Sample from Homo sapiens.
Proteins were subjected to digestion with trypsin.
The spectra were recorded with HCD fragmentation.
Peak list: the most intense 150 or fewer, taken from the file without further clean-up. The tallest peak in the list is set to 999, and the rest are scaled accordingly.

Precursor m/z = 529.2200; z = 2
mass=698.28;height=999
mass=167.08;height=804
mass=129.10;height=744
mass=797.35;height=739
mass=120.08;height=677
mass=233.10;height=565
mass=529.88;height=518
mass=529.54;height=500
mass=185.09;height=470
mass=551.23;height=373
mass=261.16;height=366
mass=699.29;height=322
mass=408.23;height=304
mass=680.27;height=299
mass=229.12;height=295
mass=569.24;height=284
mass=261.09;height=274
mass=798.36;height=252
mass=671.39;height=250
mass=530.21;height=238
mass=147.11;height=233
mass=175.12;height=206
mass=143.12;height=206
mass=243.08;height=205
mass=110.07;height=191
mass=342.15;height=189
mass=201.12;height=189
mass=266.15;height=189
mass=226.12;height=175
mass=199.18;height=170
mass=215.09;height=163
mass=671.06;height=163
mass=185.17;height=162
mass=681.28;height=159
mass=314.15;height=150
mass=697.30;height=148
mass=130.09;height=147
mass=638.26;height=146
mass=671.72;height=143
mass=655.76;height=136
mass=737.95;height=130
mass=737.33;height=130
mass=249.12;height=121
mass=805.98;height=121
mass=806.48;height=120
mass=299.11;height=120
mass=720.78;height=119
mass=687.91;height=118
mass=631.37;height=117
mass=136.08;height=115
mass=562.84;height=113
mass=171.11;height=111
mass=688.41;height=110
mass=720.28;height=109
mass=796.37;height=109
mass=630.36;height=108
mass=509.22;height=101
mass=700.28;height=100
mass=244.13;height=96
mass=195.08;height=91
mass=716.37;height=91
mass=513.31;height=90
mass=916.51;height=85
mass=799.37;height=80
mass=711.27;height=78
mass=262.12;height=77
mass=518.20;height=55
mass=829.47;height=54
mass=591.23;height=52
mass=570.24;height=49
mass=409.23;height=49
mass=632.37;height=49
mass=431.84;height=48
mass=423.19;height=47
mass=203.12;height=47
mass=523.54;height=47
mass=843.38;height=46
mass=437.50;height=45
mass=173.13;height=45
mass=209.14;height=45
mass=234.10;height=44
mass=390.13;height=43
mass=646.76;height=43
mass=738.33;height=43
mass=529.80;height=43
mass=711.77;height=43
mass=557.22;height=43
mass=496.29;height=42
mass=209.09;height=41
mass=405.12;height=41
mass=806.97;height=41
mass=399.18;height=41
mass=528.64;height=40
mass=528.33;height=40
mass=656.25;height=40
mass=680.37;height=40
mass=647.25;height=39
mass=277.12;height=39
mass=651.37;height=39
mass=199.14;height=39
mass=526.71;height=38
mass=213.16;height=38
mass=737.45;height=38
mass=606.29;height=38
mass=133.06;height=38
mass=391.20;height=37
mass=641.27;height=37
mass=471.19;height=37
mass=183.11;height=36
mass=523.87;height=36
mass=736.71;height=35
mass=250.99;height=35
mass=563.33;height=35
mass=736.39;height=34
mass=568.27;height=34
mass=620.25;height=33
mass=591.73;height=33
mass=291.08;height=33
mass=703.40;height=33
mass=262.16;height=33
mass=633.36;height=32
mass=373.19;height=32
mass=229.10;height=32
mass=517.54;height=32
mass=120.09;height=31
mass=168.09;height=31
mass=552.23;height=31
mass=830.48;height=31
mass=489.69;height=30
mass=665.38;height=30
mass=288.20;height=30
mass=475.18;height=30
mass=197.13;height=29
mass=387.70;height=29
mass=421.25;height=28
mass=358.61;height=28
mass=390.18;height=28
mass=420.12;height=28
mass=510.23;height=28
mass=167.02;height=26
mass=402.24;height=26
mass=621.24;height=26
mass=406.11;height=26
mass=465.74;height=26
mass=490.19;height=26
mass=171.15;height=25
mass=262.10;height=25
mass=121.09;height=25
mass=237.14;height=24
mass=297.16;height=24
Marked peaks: y1 +K = 147.11; y4 +C[+57.0215]FN[+0.9840] = 569.24; y5 +E = 698.28; y6 +V = 797.35; y6²⁺ = 399.18; b2 +EM = 261.09; y1-H2O = 129.10; y1-NH3 = 130.09; y2-H2O = 244.13; y3-H2O = 391.20; y4-H2O = 551.23; y5-H2O = 680.27; y6-H2O²⁺ = 390.18; b2-H2O = 243.08; b3-H2O = 342.15; b4-H2O = 471.19; a2 = 233.10; immonium F = 120.08; immonium F 13C = 121.09; a2 13C = 234.10; b2 13C = 262.10; y4-H2O 13C = 552.23; y4 13C = 570.24; y5-H2O 13C = 681.28; y5 13C = 699.29; y6 13C = 798.36; y6 13C2 = 799.37
Likeliest peptide: EMVEC[+57.0215]FN[+0.9840]K
Match confidence: 98%
Error: -0.2 ppm
Matched intensity: 37%
Neutral mass: 1056.425 Da